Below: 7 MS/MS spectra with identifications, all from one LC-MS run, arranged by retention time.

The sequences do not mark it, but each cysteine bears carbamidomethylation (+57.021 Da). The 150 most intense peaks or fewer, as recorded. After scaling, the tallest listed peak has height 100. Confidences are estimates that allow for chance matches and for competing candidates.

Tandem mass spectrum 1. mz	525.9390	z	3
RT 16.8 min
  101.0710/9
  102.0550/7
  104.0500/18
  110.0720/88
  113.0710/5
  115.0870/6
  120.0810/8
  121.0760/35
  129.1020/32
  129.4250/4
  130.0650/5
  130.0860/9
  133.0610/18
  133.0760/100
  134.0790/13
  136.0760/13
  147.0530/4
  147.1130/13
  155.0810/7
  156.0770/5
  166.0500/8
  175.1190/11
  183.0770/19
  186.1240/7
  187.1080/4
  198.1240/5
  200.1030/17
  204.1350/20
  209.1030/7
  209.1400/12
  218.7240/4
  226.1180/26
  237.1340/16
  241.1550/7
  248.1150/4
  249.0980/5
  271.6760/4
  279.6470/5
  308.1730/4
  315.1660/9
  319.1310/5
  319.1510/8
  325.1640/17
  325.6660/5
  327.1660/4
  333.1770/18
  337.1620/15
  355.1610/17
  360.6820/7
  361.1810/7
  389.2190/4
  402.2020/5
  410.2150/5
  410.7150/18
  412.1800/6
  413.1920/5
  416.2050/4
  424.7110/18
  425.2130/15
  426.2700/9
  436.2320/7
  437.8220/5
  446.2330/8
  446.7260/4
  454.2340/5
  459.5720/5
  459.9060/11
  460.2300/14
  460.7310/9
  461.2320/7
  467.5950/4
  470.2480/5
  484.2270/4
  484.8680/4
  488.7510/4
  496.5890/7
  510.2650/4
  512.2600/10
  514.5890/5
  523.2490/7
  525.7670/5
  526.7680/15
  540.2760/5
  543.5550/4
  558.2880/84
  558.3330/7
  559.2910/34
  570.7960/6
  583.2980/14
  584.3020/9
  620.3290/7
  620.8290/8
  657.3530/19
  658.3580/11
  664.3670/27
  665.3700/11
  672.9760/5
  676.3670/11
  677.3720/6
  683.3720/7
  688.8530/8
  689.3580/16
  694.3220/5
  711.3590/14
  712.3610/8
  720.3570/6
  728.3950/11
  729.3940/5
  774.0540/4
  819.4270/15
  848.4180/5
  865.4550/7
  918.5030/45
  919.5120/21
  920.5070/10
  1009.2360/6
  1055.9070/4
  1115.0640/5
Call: AQHVFQHAVPQEGK (confidence 99%)
Fragment annotation: 101.07 Q immonium; 102.06 E immonium; 110.07 H immonium; 120.08 F immonium; 129.10 y1-H2O; 130.09 y1-NH3; 147.11 y1; 183.08 b2-NH3; 186.12 y2-H2O; 187.11 y2-NH3; 200.10 b2; 204.14 y2; 279.65 y5^2; 308.17 internal HAV; 315.17 y3-H2O; 319.15 b3-H2O; 333.18 y3; 337.16 b3; 355.16 internal PQE; 412.18 internal PQEG; 413.19 internal FQH; 424.71 b7^2; 425.21 b7^2 M+1; 436.23 b4; 459.57 y12^3; 460.23 b8^2; 460.73 b8^2 M+1; 461.23 b8^2 M+2; 484.23 internal FQHA; 488.75 y9-NH3^2; 512.26 internal QHVF; 540.28 y5-H2O; 558.29 y5; 559.29 y5 M+1; 570.80 y10^2; 583.30 b5; 584.30 b5 M+1; 620.33 y11^2; 620.83 y11^2 M+1; 657.35 y6; 658.36 y6 M+1; 688.85 y12^2; 711.36 b6; 712.36 b6 M+1; 728.40 y7; 729.39 y7 M+1; 848.42 b7; 865.46 y8

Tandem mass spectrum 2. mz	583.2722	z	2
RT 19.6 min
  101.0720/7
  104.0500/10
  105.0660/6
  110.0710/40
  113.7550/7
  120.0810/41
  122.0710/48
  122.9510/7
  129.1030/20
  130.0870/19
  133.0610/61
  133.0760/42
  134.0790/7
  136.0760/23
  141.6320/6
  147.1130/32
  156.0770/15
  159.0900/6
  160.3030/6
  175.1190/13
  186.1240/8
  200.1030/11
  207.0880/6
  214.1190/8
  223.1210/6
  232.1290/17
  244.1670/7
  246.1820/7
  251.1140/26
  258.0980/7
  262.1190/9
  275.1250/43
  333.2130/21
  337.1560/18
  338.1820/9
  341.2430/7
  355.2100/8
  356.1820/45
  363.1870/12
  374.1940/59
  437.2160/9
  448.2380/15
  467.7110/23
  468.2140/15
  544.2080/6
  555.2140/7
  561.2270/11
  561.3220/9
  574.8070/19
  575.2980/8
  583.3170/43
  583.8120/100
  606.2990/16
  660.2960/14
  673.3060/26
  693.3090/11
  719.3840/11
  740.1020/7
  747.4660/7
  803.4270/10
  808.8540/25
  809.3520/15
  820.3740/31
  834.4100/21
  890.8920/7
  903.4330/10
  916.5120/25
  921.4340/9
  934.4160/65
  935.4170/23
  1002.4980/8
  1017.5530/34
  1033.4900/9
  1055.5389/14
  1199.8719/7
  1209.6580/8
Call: HHVPSDFNVN (confidence 99%)
Fragment annotation: 110.07 H immonium; 120.08 F immonium; 133.06 y1; 214.12 y2-H2O; 232.13 y2; 275.13 b2; 337.16 b6^2; 356.18 b3-H2O; 374.19 b3; 467.71 b8^2; 468.21 b8^2 M+1; 561.23 internal PSDFN; 660.30 internal PSDFNV; 673.31 b6; 820.37 b7; 934.42 b8; 935.42 b8 M+1; 1033.49 b9

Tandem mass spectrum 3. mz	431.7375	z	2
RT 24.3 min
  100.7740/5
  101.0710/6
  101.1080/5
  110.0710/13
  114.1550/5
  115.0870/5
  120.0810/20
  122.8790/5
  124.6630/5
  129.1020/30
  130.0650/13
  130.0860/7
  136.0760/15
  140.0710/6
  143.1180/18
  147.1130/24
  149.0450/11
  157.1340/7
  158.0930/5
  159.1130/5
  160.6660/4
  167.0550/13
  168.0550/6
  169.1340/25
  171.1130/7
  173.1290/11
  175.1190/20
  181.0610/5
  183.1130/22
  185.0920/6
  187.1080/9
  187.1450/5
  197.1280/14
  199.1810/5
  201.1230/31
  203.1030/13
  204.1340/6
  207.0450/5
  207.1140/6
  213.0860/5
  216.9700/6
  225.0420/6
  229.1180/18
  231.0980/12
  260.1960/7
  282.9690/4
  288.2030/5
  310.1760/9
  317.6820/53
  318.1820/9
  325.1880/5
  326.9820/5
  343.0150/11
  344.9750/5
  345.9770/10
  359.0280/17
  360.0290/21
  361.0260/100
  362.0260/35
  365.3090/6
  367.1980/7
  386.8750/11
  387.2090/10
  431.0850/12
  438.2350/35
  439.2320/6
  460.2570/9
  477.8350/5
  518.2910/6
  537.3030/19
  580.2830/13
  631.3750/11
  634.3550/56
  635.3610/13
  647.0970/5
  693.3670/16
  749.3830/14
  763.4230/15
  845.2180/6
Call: LDPVAGYK (confidence 99%)
Fragment annotation: 101.11 K immonium; 129.10 y1-H2O; 130.09 y1-NH3; 136.08 Y immonium; 147.11 y1; 201.12 a2; 229.12 b2; 310.18 y2; 317.68 y6^2; 318.18 y6^2 M+1; 325.19 internal PVAG; 367.20 y3; 438.24 y4; 537.30 y5; 634.36 y6; 635.36 y6 M+1; 749.38 y7

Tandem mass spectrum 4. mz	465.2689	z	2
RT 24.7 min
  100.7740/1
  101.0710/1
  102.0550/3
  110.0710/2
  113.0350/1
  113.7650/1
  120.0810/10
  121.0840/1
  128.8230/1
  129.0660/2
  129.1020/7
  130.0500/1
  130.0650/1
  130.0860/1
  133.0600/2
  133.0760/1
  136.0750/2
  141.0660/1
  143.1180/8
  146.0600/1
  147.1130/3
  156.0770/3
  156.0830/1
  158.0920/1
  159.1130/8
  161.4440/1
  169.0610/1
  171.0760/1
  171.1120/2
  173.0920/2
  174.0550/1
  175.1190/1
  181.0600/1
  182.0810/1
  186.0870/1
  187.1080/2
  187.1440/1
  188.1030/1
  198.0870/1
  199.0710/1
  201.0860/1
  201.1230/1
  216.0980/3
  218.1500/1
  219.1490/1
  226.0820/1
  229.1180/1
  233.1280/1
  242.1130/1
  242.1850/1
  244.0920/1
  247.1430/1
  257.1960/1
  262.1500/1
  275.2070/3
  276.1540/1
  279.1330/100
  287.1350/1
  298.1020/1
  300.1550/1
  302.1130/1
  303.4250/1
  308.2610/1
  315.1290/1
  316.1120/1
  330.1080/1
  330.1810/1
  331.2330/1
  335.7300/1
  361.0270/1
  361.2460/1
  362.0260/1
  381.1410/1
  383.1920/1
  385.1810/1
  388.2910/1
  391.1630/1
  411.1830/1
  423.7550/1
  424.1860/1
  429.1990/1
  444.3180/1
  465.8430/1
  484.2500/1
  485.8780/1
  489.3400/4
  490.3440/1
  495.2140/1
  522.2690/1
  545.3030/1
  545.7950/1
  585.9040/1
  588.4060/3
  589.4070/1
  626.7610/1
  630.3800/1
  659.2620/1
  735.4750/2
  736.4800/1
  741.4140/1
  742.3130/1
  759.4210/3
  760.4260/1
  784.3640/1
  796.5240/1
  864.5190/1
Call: AVEGEILAK (confidence 90%)
Fragment annotation: 102.06 E immonium; 129.10 y1-H2O; 130.09 y1-NH3; 143.12 a2; 147.11 y1; 171.11 b2; 201.12 y2-NH3; 218.15 y2; 300.16 b3; 331.23 y3; 444.32 y4; 630.38 y6; 741.41 y7-H2O; 759.42 y7; 760.43 y7 M+1

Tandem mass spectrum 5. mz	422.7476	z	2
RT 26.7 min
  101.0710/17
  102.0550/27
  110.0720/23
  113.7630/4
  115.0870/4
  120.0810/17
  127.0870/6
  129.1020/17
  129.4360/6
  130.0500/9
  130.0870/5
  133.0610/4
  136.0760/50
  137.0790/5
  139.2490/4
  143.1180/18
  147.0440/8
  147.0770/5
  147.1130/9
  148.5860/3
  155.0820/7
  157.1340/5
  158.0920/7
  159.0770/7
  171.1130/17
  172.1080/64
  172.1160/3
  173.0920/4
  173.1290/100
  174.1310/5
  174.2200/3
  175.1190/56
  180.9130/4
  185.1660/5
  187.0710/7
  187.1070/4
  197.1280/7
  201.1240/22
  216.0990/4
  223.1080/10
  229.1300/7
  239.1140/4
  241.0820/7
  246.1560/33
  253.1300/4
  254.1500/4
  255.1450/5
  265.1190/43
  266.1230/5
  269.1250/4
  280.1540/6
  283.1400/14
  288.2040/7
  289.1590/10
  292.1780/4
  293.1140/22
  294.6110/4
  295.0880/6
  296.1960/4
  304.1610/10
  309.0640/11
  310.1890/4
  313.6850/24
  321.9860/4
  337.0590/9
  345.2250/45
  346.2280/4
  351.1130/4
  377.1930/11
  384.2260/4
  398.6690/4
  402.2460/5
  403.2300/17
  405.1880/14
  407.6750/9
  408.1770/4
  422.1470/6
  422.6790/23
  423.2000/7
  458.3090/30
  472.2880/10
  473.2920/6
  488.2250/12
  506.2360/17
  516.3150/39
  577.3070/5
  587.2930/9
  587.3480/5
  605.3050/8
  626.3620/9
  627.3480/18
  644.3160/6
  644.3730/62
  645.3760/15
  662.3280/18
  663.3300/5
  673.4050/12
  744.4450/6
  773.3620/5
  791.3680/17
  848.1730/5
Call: TVGELVAR (confidence 99%)
Fragment annotation: 102.06 E immonium; 158.09 y1-NH3; 173.13 a2; 174.13 a2 M+1; 175.12 y1; 201.12 b2; 229.13 y2-NH3; 246.16 y2; 313.69 y6-H2O^2; 345.23 y3; 346.23 y3 M+1; 458.31 y4; 587.35 y5; 626.36 y6-H2O; 627.35 y6-NH3; 644.37 y6; 645.38 y6 M+1

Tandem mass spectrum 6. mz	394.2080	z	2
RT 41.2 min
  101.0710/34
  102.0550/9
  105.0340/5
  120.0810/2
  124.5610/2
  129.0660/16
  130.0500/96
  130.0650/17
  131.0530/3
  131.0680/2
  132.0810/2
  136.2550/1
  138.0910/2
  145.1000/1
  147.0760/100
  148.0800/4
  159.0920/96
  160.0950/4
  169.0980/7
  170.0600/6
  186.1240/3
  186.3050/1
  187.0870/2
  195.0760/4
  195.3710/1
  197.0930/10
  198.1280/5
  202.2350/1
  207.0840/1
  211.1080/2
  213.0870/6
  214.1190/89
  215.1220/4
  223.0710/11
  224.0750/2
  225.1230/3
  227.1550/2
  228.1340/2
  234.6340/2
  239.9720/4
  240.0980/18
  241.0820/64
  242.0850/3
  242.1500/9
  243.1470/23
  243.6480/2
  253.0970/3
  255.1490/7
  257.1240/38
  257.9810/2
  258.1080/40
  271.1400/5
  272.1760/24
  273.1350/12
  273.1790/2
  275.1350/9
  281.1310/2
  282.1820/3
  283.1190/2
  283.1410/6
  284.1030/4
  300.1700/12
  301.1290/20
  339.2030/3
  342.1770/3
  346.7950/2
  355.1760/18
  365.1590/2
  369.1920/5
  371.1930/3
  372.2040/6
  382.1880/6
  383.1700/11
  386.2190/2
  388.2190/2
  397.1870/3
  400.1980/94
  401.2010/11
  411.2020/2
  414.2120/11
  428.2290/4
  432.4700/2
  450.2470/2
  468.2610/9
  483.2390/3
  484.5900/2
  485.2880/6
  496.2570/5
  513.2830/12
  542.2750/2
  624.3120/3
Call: AGRDIQAG (confidence 95%)
Fragment annotation: 101.07 a2; 129.07 b2; 147.08 y2; 148.08 y2 M+1; 257.12 y3-H2O; 258.11 y3-NH3; 275.14 y3; 371.19 y4-NH3; 382.19 b4-H2O; 383.17 b4-NH3; 388.22 y4; 400.20 b4; 401.20 b4 M+1; 496.26 b5-NH3; 513.28 b5; 624.31 b6-NH3

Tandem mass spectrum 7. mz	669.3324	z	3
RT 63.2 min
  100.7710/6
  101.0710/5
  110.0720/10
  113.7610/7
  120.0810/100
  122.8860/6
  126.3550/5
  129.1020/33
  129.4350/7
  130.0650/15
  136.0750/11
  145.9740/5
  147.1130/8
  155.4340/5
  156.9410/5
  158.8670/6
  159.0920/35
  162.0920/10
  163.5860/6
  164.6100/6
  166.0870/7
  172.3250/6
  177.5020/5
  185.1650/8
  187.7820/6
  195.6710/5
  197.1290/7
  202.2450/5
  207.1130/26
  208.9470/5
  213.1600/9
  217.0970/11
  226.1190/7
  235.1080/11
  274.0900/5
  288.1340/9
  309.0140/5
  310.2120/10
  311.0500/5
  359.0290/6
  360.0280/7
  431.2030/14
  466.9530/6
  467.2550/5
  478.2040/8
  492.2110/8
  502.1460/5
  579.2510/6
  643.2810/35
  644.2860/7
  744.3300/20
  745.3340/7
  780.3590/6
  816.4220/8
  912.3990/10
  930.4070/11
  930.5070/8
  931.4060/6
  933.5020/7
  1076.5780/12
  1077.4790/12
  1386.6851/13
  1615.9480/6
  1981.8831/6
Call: FSAADKPVIFWTPDHGAF (confidence 99%)
Fragment annotation: 110.07 H immonium; 120.08 F immonium; 159.09 W immonium; 166.09 y1; 185.17 internal VI-CO; 197.13 internal PV; 207.11 a2; 213.16 internal VI; 217.10 b2-H2O; 235.11 b2; 288.13 b3-H2O; 310.21 internal PVI; 431.20 y4; 478.20 internal PDHGA; 492.21 b5; 643.28 y6; 644.29 y6 M+1; 744.33 y7; 745.33 y7 M+1; 816.42 b8; 912.40 y8-H2O; 930.41 y8; 931.41 y8 M+1; 1076.58 b10; 1077.48 y9; 1386.69 y12

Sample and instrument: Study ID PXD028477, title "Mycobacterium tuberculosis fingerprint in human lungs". Organisms in this study: Homo sapiens and Mycobacterium tuberculosis H37Rv. Proof-of-concept study testing whether pulmonary tuberculosis can be diagnosed from exhaled breath condensate (EBC) by detecting Mycobacterium tuberculosis lipids, lipoarabinomannan and proteins. Label-free proteomics compared individual EBCs from smear-positive adult TB patients and culture- or smear-positive children with healthy adults, healthy children and adults with bacterial pneumonia, and followed some children during anti-TB treatment. Conditions of this sample: material: exhaled breath condensate; extract: total protein, trypsin digest. Proteolysis was carried out with trypsin. For these measurements the instrument was Q Exactive HF-X.